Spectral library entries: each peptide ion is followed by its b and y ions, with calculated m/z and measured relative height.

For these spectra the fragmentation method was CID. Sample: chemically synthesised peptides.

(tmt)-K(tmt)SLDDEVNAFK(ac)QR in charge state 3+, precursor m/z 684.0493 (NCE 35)
294.218 : 0.040 <b1++>
303.178 : 0.020 <y2>
337.734 : 0.050 <b2++>
394.276 : 0.070 <b3++>
403.219 : 0.050 <y6++>
451.789 : 1.000 <b4++>
473.283 : 0.120 <y3>
509.303 : 0.930 <b5++>
573.824 : 0.620 <b6++>
574.788 : 0.050 <y9++>
587.428 : 0.020 <b1>
620.352 : 0.120 <y4>
623.358 : 0.280 <b7++>
632.302 : 0.020 <y10++>
674.460 : 0.040 <b2>
691.389 : 0.100 <y5>
715.898 : 0.300 <b9++>
789.432 : 0.160 <b10++>
805.432 : 0.270 <y6>
874.485 : 0.090 <b11++>
902.571 : 0.030 <b4>
904.500 : 0.150 <y7>
938.514 : 0.130 <b12++>
1017.598 : 0.040 <b5>
1033.542 : 0.340 <y8>
1146.641 : 0.020 <b6>
1148.569 : 0.240 <y9>
1245.709 : 0.020 <b7>
1263.596 : 0.040 <y10>
1463.713 : 0.020 <y12>

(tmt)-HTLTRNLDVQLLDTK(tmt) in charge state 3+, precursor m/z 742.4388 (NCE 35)
367.229 : 0.040 <b1>
376.276 : 0.090 <y1>
419.758 : 0.020 <b5++>
468.277 : 0.050 <b2>
476.780 : 0.040 <b6++>
477.323 : 0.480 <y2>
533.322 : 0.040 <b7++>
581.361 : 0.030 <b3>
590.835 : 1.000 <b8++>
592.350 : 0.270 <y3>
637.382 : 0.010 <y9++>
640.370 : 0.130 <b9++>
682.409 : 0.030 <b4>
704.399 : 0.470 <b10++>
705.434 : 0.230 <y4>
760.941 : 0.350 <b11++>
772.454 : 0.020 <y11++>
817.483 : 0.260 <b12++>
818.518 : 0.140 <y5>
822.978 : 0.020 <y12++>
874.996 : 0.670 <b13++>
879.520 : 0.060 <y13++>
925.520 : 0.050 <b14++>
930.044 : 0.150 <y14++>
946.577 : 0.060 <y6>
952.553 : 0.010 <b6>
1045.646 : 0.280 <y7>
1160.672 : 0.020 <y8>
1180.664 : 0.030 <b8>
1279.732 : 0.020 <b9>

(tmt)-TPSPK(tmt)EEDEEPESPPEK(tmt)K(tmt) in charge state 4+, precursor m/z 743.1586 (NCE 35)
331.218 : 0.260 <b1>
352.899 : 0.010 <y5+++>
367.270 : 0.220 <y2++>
376.276 : 0.140 <y1>
428.271 : 0.010 <b2>
431.792 : 0.020 <y3++>
480.318 : 0.150 <y4++>
485.310 : 0.070 <b5++>
515.303 : 0.080 <b3>
528.845 : 0.890 <y5++>
543.303 : 0.030 <y10+++>
549.832 : 0.170 <b6++>
572.361 : 0.570 <y6++>
581.645 : 0.060 <y11+++>
612.355 : 0.020 <b4>
614.353 : 0.290 <b7++>
624.659 : 0.050 <y12+++>
636.882 : 0.070 <y7++>
667.674 : 0.040 <y13+++>
671.866 : 0.930 <b8++>
685.408 : 1.000 <y8++>
749.930 : 0.060 <y9++>
786.760 : 0.150 <y14+++>
800.909 : 0.590 <b10++>
814.451 : 0.360 <y10++>
819.111 : 0.070 <y15+++>
848.121 : 0.010 <y16+++>
849.435 : 0.080 <b11++>
862.576 : 0.090 <y3>
865.453 : 0.060 <b17+++>
871.964 : 0.220 <y11++>
880.472 : 0.920 <y17+++>
913.957 : 0.290 <b12++>
936.486 : 0.110 <y12++>
957.473 : 0.300 <b13++>
959.629 : 0.200 <y4>
969.613 : 0.020 <b5>
1001.007 : 0.060 <y13++>
1005.999 : 0.020 <b14++>
1056.682 : 0.220 <y5>
1119.047 : 0.090 <b16++>
1143.714 : 0.060 <y6>
1228.162 : 0.020 <y15++>
1271.678 : 0.050 <y16++>
1272.756 : 0.030 <y7>
1320.205 : 0.020 <y17++>
1342.725 : 0.010 <b8>
1369.809 : 0.060 <y8>
1471.768 : 0.010 <b9>
1600.811 : 0.020 <b10>

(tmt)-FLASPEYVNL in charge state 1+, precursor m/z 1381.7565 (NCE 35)
490.323 : 0.170 <b2>
561.360 : 0.290 <b3>
648.392 : 0.550 <b4>
734.372 : 0.070 <y6>
821.404 : 0.030 <y7>
874.487 : 0.370 <b6>
1005.525 : 0.020 <y9>
1037.551 : 0.700 <b7>
1136.619 : 1.000 <b8>
1250.662 : 0.430 <b9>

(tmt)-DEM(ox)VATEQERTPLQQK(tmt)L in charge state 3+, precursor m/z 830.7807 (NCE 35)
606.885 : 1.000 <y8++>
735.435 : 1.000 <y10++>
799.957 : 0.500 <y11++>
885.999 : 0.500 <y13++>
955.614 : 1.000 <y6>

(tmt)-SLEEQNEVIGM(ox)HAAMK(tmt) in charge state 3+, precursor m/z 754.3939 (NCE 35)
376.276 : 0.428 <y1>
393.728 : 0.286 <y5++>
430.286 : 0.071 <b2>
467.246 : 0.071 <y6++>
495.757 : 0.214 <y7++>
507.316 : 0.500 <y2>
552.299 : 0.357 <y8++>
559.329 : 0.214 <b3>
578.353 : 1.000 <y3>
601.833 : 0.286 <y9++>
649.390 : 0.857 <y4>
666.354 : 0.357 <y10++>
688.371 : 0.143 <b4>
723.376 : 0.286 <y11++>
786.449 : 0.428 <y5>
787.405 : 0.214 <y12++>
816.430 : 0.214 <b5>
930.473 : 0.071 <b6>
972.990 : 0.071 <y15++>
990.506 : 0.357 <y7>
1059.516 : 0.143 <b7>
1103.590 : 0.143 <y8>
1158.584 : 0.143 <b8>

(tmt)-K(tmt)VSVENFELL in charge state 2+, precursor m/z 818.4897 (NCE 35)
501.323 : 0.090 <b5++>
558.345 : 0.160 <b6++>
587.428 : 0.040 <b1>
631.879 : 0.180 <b7++>
686.497 : 0.020 <b2>
696.400 : 1.000 <b8++>
752.942 : 0.810 <b9++>
773.529 : 0.010 <b3>
872.597 : 0.030 <b4>
1001.640 : 0.040 <b5>
1115.682 : 0.030 <b6>
1262.751 : 0.020 <b7>
1391.793 : 0.020 <b8>

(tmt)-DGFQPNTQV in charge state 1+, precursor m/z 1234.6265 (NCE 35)
345.197 : 0.010 <b1>
402.219 : 0.040 <b2>
549.287 : 0.210 <b3>
558.288 : 0.090 <y5>
677.346 : 1.000 <b4>
686.347 : 0.020 <y6>
774.398 : 0.030 <b5>
888.441 : 0.210 <b6>
890.437 : 0.040 <y8>
989.489 : 0.190 <b7>
1117.548 : 0.450 <b8>

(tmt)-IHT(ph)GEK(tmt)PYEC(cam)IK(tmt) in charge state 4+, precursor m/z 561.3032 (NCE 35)
240.660 : 0.030 <b2++>
325.199 : 0.080 <y3++>
331.167 : 0.050 <b3++>
343.254 : 0.040 <b1>
359.678 : 0.050 <b4++>
376.276 : 0.920 <y1>
389.720 : 0.060 <y4++>
402.221 : 0.320 <b6+++>
424.199 : 0.310 <b5++>
434.572 : 0.070 <b7+++>
465.941 : 0.100 <y7+++>
471.252 : 0.020 <y5++>
480.313 : 0.280 <b2>
489.360 : 0.850 <y2>
508.955 : 0.040 <y8+++>
519.778 : 0.770 <y6++>
531.941 : 0.940 <b9+++>
585.284 : 0.790 <b10+++>
588.300 : 0.020 <y10+++>
602.828 : 1.000 <b6++>
622.979 : 0.320 <b11+++>
649.390 : 0.360 <y3>
651.355 : 0.030 <b7++>
661.327 : 0.030 <b3>
698.407 : 0.470 <y7++>
718.349 : 0.040 <b4>
732.886 : 0.110 <b8++>
762.928 : 0.140 <y8++>
778.433 : 0.140 <y4>
791.439 : 0.030 <y9++>
797.408 : 0.240 <b9++>
847.391 : 0.060 <b5>
877.423 : 0.100 <b10++>
881.946 : 0.010 <y10++>
941.496 : 0.030 <y5>
1038.549 : 0.060 <y6>